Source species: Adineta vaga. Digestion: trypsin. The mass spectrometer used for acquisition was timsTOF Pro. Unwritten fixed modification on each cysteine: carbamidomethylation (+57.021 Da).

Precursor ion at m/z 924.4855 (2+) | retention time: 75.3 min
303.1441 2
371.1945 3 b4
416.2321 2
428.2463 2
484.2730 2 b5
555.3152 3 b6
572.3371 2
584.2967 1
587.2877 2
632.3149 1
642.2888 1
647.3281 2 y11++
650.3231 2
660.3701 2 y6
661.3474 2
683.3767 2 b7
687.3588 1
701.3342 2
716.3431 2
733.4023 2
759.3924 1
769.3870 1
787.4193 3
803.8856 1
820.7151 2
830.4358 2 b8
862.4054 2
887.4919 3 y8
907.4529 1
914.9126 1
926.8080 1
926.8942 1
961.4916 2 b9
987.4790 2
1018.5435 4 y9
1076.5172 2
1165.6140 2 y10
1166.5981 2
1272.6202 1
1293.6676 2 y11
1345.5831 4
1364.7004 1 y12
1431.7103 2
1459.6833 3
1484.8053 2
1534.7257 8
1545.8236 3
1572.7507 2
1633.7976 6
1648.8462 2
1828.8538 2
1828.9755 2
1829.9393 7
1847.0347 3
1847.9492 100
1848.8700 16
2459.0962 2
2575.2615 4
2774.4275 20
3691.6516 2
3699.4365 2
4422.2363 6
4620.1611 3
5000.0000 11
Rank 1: VVGDLAQFMVQNNLTAK
Confidence in the match: good, 90%
Modifications: none
Molecular formula: C81H134N22O25S
Calculated monoisotopic mass: 1846.9611 Da
Backbone bonds with an ion: 7 of 16
Observed mass: 1846.956 Da
Residues whose order the peaks leave open: V1-D4, V10-Q11, N12-K17